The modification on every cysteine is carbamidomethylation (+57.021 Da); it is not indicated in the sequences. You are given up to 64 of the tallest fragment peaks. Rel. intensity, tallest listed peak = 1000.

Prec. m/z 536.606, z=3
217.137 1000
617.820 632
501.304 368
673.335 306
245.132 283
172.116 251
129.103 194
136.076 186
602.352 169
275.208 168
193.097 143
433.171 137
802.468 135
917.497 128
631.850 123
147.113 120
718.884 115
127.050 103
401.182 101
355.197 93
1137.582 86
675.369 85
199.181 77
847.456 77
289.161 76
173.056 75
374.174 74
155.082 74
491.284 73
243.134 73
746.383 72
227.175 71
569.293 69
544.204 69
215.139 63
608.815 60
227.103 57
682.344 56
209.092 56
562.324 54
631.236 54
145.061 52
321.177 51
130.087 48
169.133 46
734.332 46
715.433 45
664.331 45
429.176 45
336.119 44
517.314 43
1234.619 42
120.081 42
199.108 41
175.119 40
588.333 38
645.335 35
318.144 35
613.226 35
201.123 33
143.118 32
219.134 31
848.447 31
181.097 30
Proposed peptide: MIEPGYDSLTPEKK
Reliability: confident
Modified residues: none
Molecular formula: C71H114N16O24S
Cleavages seen: 10 of 13
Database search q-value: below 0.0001
Precursor neutral mass: 1606.796 Da
What each peak is:
y1	147.113
y2	275.208
y4	501.304
y5	602.352
y6	715.433
y7	802.468
y8	917.497
y10	1137.582
y10^2	569.293
y11^2	617.820
y12^2	682.344
b2	245.132
b3	374.174
y1-H2O	129.103
y1-NH3	130.087
y11-H2O^2	608.815
y12-H2O^2	673.335
a2	217.137
int PG	155.082
int TP-H2O	181.097
int TP	199.108
int SL	201.123
int EP-H2O	209.092
int LT	215.139
int EP	227.103
int IE	243.134
int PGY	318.144
int GYD	336.119
int PEK	355.197
int PGYD	433.171
imm. Y	136.076

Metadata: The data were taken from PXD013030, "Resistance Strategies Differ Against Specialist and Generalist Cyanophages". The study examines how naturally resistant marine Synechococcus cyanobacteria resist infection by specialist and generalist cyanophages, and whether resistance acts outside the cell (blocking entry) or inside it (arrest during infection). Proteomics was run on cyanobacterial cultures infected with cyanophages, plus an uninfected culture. The sample: organism: Synechococcus; treatment: cyanophage infection. Digested with trypsin. Which instrument and fragmentation? Q Exactive and HCD.